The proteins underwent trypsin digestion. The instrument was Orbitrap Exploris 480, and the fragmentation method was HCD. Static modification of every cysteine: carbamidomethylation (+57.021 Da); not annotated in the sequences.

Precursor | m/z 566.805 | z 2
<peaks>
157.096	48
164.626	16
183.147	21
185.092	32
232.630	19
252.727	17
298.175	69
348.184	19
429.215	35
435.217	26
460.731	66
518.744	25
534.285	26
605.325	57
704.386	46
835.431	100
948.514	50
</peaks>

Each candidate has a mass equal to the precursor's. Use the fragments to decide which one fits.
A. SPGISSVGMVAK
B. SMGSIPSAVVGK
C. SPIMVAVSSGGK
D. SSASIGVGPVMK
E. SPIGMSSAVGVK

Which one? C, SPIMVAVSSGGK. Count the b and y ions that match: 2 for A, 0 for B, 10 for C, 0 for D and 4 for E.

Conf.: secure, 99%
Peak labels: a2 157.096 | b2 185.092 | b3 298.175 | y4 348.184 | b4 429.215 | y5 435.217 | y6 534.285 | y7 605.325 | y8 704.386 | y9 835.431 | y10 948.514